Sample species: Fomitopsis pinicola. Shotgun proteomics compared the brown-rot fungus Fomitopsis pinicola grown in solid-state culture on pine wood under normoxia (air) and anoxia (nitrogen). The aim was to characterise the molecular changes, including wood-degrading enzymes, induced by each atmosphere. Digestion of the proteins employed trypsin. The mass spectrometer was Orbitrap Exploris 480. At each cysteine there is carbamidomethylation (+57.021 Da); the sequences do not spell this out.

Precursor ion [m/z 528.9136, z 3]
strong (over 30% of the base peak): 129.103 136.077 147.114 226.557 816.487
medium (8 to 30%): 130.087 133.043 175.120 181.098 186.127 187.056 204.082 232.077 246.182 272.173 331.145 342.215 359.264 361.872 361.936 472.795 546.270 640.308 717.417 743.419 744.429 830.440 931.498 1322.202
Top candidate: CAVYCTSGPQSAKR
Match probability: 0.99
Mods: only the fixed ones
Chemical formula: C64H105N21O22S2
Matched intensity: 28%
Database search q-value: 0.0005
Precursor neutral mass: 1583.719 Da
Residues the ladder does not order: C1-A2, T6-S7, G8-K13
Peak labels:
ion	m/z
a1	133.043
immonium Y	136.077
y1	175.120
a2	204.082
b2	232.077
b3	331.145
y10^2+	546.270
y7	743.419
y9	931.498